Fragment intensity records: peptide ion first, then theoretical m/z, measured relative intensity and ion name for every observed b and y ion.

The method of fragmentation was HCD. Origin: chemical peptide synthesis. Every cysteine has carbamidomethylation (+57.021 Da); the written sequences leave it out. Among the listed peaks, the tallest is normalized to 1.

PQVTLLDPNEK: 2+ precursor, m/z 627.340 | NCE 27
487.251/1.00 = y4
226.119/0.83 = b2
1028.562/0.60 = y9
929.494/0.53 = y8
325.187/0.40 = b3
767.430/0.26 = b7
715.362/0.23 = y6
602.278/0.19 = y5
828.446/0.16 = y7
426.235/0.11 = b4
539.319/0.10 = b5
652.403/0.07 = b6
1156.621/0.07 = y10
147.113/0.04 = y1
276.155/0.04 = y2
390.198/0.03 = y3
578.814/0.03 = y10 2+
1107.568/0.01 = b10

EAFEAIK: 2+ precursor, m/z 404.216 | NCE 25
331.234/1.00 = y3
460.277/0.79 = y4
304.176/0.70 = y5 2+
607.345/0.68 = y5
147.113/0.62 = y1
260.197/0.32 = y2
348.155/0.25 = b3
201.087/0.10 = b2
678.382/0.08 = y6
339.695/0.06 = y6 2+

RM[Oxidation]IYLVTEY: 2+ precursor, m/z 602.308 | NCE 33
693.375/1.00 = b5
182.081/0.75 = y1
792.444/0.68 = b6
580.291/0.35 = b4
893.491/0.27 = b7
1022.534/0.25 = b8
290.649/0.11 = b4 2+
412.171/0.07 = y3
417.228/0.07 = b3
311.124/0.06 = y2
447.249/0.06 = b7 2+
347.191/0.05 = b5 2+

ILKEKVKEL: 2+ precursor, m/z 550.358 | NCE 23
437.274/1.00 = y7 2+
484.811/0.81 = b8 2+
493.816/0.74 = y8 2+
873.540/0.66 = y7
745.445/0.33 = y6
839.571/0.28 = b7
227.175/0.26 = b2
711.476/0.17 = b6
420.289/0.14 = b7 2+
261.145/0.12 = y2
389.239/0.12 = y3
616.403/0.12 = y5
612.408/0.11 = b5
484.313/0.10 = b4
986.624/0.10 = y8
488.308/0.09 = y4
355.270/0.04 = b3
132.102/0.02 = y1

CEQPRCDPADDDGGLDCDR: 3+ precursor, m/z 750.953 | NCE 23
917.360/1.00 = y16 2+
730.264/0.93 = b12 2+
653.254/0.82 = y12 2+
792.331/0.70 = y7
557.724/0.67 = b9 2+
981.389/0.64 = y17 2+
946.351/0.60 = b7
565.203/0.59 = y4
672.751/0.59 = b11 2+
290.081/0.54 = b2
1022.384/0.54 = y9
473.679/0.50 = b7 2+
615.237/0.50 = b10 2+
1137.411/0.50 = y10
418.139/0.49 = b3
758.775/0.44 = b13 2+
735.309/0.37 = y6
843.828/0.37 = b15 2+
907.357/0.36 = y8
787.286/0.33 = b14 2+
678.288/0.30 = y5
450.177/0.13 = y3
569.209/0.12 = y10 2+
1305.501/0.12 = y12
522.205/0.10 = b8 2+
1114.440/0.09 = b9
175.119/0.07 = y1
396.669/0.06 = y7 2+

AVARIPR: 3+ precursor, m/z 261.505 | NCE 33
175.119/1.00 = y1
272.172/0.34 = y2
271.182/0.16 = y4 2+
171.113/0.15 = b2
356.235/0.14 = y6 2+
385.256/0.08 = y3
541.357/0.07 = y4